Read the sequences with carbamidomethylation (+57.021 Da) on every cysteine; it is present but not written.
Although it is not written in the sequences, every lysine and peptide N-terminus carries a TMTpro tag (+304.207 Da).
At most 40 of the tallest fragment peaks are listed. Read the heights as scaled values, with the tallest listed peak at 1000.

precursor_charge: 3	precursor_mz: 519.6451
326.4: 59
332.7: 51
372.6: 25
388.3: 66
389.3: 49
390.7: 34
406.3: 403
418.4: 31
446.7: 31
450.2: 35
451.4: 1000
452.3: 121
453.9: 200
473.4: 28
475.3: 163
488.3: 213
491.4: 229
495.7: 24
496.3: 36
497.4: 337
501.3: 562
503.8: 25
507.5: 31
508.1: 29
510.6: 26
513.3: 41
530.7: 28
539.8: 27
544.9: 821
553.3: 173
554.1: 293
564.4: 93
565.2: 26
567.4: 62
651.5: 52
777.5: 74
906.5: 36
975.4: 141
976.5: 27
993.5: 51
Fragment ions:
y1	451.4
y2	564.4
y3	651.5
y3^2	326.4
y4^2	390.7
b2	567.4
b4	777.5
b5	906.5
b5^2	453.9
b6	993.5
b6^2	497.4
b7^2	554.1
b6-18^2	488.3
b7-18^2	544.9
y1 isotope	452.3
y2 isotope	565.2
Peptide call: DFPLESIK
Chance of being right: 0.98
Other possibilities: -
Modified residues: only the fixed ones
Elemental formula: C60[13C]14H119N11[15N]4O20
Precursor mass error: +1.8 ppm
Explained intensity: 60%
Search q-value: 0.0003
From protein: Pinin (Pnn, O35691)
Species: Mus musculus

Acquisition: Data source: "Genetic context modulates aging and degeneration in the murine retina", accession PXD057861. Sample species: Mus musculus. The sample: material: retina; mixed conditions: nine mouse strains at 4, 12 and 18 months, both sexes, plus pooled carrier channel. Protease used: trypsin. The instrument in this experiment was Orbitrap Eclipse; ions were fragmented by CID. The fragment scans are low resolution (about ±0.5 m/z).